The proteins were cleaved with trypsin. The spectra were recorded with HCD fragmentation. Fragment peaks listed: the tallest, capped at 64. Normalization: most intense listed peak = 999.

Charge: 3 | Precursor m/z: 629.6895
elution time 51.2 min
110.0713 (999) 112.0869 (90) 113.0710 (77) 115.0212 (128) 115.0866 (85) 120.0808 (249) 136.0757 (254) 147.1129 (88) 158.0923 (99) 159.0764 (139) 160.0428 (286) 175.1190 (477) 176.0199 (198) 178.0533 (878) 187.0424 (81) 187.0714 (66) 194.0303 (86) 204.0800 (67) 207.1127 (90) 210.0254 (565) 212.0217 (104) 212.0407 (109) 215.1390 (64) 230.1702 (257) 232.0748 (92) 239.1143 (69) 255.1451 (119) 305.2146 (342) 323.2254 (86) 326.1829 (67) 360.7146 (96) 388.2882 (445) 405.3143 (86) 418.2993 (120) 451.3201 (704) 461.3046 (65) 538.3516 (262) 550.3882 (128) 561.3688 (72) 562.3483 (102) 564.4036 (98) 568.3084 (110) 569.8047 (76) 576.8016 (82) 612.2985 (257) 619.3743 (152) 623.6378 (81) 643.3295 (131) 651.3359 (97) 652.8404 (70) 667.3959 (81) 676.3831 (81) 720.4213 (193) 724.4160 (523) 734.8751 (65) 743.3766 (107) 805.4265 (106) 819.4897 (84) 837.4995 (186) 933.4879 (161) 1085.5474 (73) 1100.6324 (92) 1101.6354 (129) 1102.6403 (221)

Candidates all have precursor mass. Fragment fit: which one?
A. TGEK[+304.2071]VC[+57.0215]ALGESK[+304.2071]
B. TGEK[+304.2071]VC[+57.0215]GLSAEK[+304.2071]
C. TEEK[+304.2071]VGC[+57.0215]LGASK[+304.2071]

Option A. b and y ions matched: 9 for A, 5 for B and 2 for C.

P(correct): 99%
Fragment assignments: 451.3201 = y1 +K[+304.2071], 538.3516 = y2 +S, 667.3959 = y3 +E, 724.4160 = y4 +G, 837.4995 = y5 +L, 159.0764 = b2 +TG, 720.4213 = b4 +EK[+304.2071], 360.7146 = b4++, 819.4897 = b5 +V, 305.2146 = cleaved tag